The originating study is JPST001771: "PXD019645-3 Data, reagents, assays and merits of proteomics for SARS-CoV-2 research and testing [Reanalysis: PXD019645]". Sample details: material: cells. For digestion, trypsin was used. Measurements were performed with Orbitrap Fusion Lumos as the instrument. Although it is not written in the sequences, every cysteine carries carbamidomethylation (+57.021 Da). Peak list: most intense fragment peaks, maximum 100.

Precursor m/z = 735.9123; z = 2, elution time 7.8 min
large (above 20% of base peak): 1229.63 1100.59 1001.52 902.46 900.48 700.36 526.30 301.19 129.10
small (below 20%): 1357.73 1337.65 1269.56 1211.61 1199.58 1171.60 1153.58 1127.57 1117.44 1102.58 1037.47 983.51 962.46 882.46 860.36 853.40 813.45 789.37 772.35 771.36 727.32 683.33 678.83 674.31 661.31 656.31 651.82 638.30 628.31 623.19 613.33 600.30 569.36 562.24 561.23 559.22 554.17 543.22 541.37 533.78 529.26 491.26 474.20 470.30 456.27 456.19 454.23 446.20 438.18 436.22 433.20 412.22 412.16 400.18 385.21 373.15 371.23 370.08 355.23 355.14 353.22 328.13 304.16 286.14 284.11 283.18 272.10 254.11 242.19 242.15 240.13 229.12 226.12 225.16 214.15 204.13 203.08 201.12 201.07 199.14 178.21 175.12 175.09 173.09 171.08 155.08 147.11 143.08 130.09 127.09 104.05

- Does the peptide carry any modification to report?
  No.

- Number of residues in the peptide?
  Its length is 12 residues.

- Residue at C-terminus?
  Arginine, R.

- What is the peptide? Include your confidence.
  {"LKEVVLQVEEER": "99%"}

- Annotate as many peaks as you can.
  175.12,y1
225.16,b2-NH3
242.19,b2
304.16,y2
353.22,b3-H2O
371.23,b3
433.20,y3
470.30,b4
541.37,a5
562.24,y4
569.36,b5
661.31,y5
771.36,y6-H2O
772.35,y6-NH3
789.37,y6
902.46,y7
983.51,y8-H2O
1001.52,y8
1100.59,y9
1229.63,y10
1357.73,y11